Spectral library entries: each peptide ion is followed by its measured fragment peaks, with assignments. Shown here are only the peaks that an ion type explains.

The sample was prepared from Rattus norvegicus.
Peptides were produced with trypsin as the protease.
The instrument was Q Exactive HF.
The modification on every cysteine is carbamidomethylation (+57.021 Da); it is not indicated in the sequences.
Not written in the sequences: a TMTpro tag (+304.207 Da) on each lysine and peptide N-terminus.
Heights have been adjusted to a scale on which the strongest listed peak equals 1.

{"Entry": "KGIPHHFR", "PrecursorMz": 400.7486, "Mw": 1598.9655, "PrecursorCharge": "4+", "ions": [[110.07, 0.91, "imm H"], [120.08, 0.04, "imm F"], [158.09, 0.04, "y1-17"], [175.12, 0.33, "y1"], [207.12, 0.08, "internal-PH-28"], [230.13, 0.24, "y3(2+)"], [235.12, 0.14, "internal-PH"], [257.14, 0.05, "internal-HF-28"], [275.12, 0.06, "internal-HH"], [285.14, 0.08, "internal-HF"], [305.16, 0.05, "y2-17"], [305.21, 0.17, "intact tag"], [322.19, 0.33, "y2"], [442.22, 0.13, "y3-17"], [459.25, 0.64, "y3"], [596.30, 0.52, "y4"], [676.33, 0.06, "y5-17"], [693.36, 1.00, "y5"], [709.52, 0.09, "a1"], [737.52, 0.36, "b1"], [766.54, 0.05, "a2"], [794.54, 0.73, "b2"], [863.46, 0.16, "y7"], [879.63, 0.60, "a3"], [907.62, 0.85, "b3"], [1113.74, 0.07, "a5"], [1141.73, 0.05, "b5"], [1599.97, 0.11, "parent"]]}
Chance of being right: 99%

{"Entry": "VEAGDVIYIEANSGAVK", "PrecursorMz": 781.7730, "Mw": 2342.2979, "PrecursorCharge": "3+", "ions": [[136.08, 0.27, "imm Y"], [305.21, 0.16, "intact tag"], [451.32, 1.00, "y1"], [550.39, 0.13, "y2"], [678.45, 0.10, "y4"], [765.48, 0.06, "y5"], [776.41, 0.24, "b5"], [847.49, 0.21, "a6"], [875.48, 0.42, "b6"], [879.52, 0.06, "y6"], [988.56, 0.32, "b7"], [1151.63, 0.17, "b8"]]}
Chance of being right: 99%

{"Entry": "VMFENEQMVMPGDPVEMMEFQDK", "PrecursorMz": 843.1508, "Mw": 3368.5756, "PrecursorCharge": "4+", "ions": [[120.08, 0.57, "imm F"], [169.13, 0.11, "internal-PV-28"], [197.13, 0.10, "internal-PV"], [226.08, 0.09, "internal-EN-18"], [240.10, 0.07, "internal-EQ-18"], [244.09, 0.22, "internal-EN"], [258.11, 0.08, "internal-EQ"], [261.09, 0.08, "internal-EM"], [270.11, 0.35, "internal-PGD"], [305.21, 0.07, "intact tag"], [326.17, 0.23, "internal-PVE"], [367.16, 0.08, "internal-PGDP"], [372.15, 0.08, "internal-NEQ"], [401.15, 0.10, "internal-MPGD"], [404.28, 0.25, "b1"], [451.32, 0.48, "y1"], [457.21, 0.12, "internal-PVEM"], [466.23, 0.13, "internal-PGDPV"], [535.32, 0.46, "b2"], [566.35, 0.59, "y2"], [588.25, 0.06, "internal-PVEMM"], [595.27, 0.24, "internal-PGDPVE"], [676.40, 0.09, "y3-18"], [677.38, 0.15, "y3-17"], [682.39, 0.64, "b3"], [694.41, 0.39, "y3"], [717.30, 0.08, "internal-PVEMME"], [811.43, 0.93, "b4"], [841.47, 0.42, "y4"], [925.48, 0.55, "b5"], [970.52, 0.26, "y5"], [1026.52, 0.06, "a6"], [1037.49, 0.06, "b6-17"], [1054.52, 1.00, "b6"], [1101.56, 0.23, "y6"], [1165.55, 0.18, "b7-17"], [1182.58, 0.54, "b7"], [1232.60, 0.19, "y7"], [1296.59, 0.08, "b8-17"], [1313.62, 0.54, "b8"], [1361.64, 0.15, "y8"], [1412.69, 0.21, "b9"], [1543.73, 0.13, "b10"], [1557.76, 0.16, "y10"], [1826.86, 0.27, "y13"]]}
Chance of being right: 99%